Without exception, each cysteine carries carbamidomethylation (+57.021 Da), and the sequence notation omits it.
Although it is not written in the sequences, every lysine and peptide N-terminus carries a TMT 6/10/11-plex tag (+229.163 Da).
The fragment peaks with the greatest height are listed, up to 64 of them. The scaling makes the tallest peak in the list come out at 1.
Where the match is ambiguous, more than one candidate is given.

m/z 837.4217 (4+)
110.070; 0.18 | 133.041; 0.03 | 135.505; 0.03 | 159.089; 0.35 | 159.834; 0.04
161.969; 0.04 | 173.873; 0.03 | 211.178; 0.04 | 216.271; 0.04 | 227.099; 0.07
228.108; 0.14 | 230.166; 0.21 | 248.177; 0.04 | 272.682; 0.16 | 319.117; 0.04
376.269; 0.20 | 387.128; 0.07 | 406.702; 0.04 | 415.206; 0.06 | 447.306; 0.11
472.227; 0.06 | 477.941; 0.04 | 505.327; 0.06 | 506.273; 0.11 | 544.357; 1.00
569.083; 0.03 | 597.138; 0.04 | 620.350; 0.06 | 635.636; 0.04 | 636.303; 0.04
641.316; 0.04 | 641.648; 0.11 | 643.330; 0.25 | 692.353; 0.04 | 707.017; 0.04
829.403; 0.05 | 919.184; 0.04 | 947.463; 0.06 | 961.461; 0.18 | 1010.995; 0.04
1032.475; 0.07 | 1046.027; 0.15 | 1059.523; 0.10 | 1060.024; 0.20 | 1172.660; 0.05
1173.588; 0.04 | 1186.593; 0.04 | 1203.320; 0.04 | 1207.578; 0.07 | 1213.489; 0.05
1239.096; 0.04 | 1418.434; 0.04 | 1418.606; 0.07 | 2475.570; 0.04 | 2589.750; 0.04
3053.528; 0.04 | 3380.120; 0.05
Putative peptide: EFHWNTEEDFKPVPECWIPAK
Posterior probability: 90%
Modifications: only the fixed ones; Elemental formula: C148[13C]12H231N32[15N]3O41S; Theoretical neutral mass: 3345.7101 Da; Precursor mass error: -15.6 ppm; Bond coverage: 9 of 20; Protein match: RNA ligase 1 (Rlig1, Q8BHN7); Residues: 102-122; Organism: Mus musculus; Residues whose order the peaks leave open: E1-F2, T6-K11, P12-V13, P14-I18
Fragment assignments: 110.070 -> Imm-H, 133.041 -> Imm-C(cam), 159.089 -> Imm-W, 227.099 -> int PE, 230.166 -> whole tag, 272.682 -> y3²⁺, 376.269 -> y1, 387.128 -> int PEC, 415.206 -> b4²⁺, 447.306 -> y2, 472.227 -> b5²⁺, 505.327 -> int FK, 506.273 -> b2, 544.357 -> y3, 620.350 -> int DFK, 641.316 -> b11³⁺, 643.330 -> b3, 829.403 -> b4, 961.461 -> b11²⁺, 1059.523 -> b13²⁺, 1060.024 -> b13²⁺ iso1

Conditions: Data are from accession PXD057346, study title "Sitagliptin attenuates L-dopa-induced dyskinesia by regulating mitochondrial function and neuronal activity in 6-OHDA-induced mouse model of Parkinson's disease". Sample species: Mus musculus. Sample details: run type: fraction series; material: striatum; mixed conditions: vehicle + L-dopa and sitagliptin + L-dopa; fraction: fraction 05. Digestion was done with trypsin. The mass spectrometer used was Orbitrap Exploris 240, with HCD as the fragmentation method.